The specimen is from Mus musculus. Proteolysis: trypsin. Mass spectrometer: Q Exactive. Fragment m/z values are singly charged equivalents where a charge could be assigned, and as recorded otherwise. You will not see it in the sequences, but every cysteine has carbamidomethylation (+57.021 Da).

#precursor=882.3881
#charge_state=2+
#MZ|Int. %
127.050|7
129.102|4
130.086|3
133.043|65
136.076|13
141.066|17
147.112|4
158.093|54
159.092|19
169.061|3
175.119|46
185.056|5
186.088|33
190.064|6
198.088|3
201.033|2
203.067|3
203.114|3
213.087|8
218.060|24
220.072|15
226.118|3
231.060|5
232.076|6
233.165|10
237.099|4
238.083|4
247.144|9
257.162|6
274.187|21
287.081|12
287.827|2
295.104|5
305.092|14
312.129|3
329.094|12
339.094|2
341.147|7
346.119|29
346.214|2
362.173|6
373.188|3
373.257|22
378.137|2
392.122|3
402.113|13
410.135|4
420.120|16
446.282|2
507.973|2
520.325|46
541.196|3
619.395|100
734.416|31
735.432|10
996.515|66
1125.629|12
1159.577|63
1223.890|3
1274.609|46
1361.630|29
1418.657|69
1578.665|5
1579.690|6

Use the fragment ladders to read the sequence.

With a charge of 2+, the precursor at m/z 882.3881 amounts to 1762.762 Da as a neutral molecule.

y series, reading in from the C-terminus, initial value water plus a proton (19.018):
y1 175.119: +156.101 = R
y2 274.187: +99.068 = V
y3 373.257: +99.070 = V
y4 520.325: +147.068 = F
y5 619.395: +99.070 = V
y6 734.416: +115.021 = D
y8 996.515: +262.099 = possibly D + F, or M + M
y9 1159.577: +163.062 = Y
y10 1274.609: +115.032 = D
y11 1361.630: +87.021 = S
y12 1418.657: +57.027 = G
From: last y ion; to: whole peptide (MH+); difference: 345.11 = an unassigned stretch

The b ions, taken from the N-terminus, build up from a proton (1.007):
b2 186.088: +185.081 = possibly A + N, or G + Q
b3 346.119: +160.031 = C(+57.02)

These steps get as far as (185.081 Da)CGSDY(262.099 Da)DVFVVR, leaving the gaps open.

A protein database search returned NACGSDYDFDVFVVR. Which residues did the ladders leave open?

NA weighs 185.080, for the gap of 185.081.
DF weighs 262.095, for the gap of 262.099.
Its calculated mass is 1762.762 Da, and the precursor gives 1762.762.

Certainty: 99%
Labelled peaks: {"y1": 175.119, "y2": 274.187, "y3": 373.257, "y4": 520.325, "y5": 619.395, "y6": 734.416, "y8": 996.515, "y9": 1159.577, "y10": 1274.609, "y11": 1361.630, "y12": 1418.657, "b2": 186.088, "b3": 346.119, "y2-17": 257.162, "b2-17": 169.061, "b3-17": 329.094, "a2": 158.093, "SD-18 internal": 185.056, "CG-28 internal": 190.064, "SD internal": 203.067, "CG internal": 218.060, "AC internal": 232.076, "VF internal": 247.144, "CGS-18 internal": 287.081, "CGS internal": 305.092, "VFV internal": 346.214, "FDV internal": 362.173, "CGSD internal": 420.120, "DYDF internal": 541.196, "imm. C(cam)": 133.043, "imm. Y": 136.076}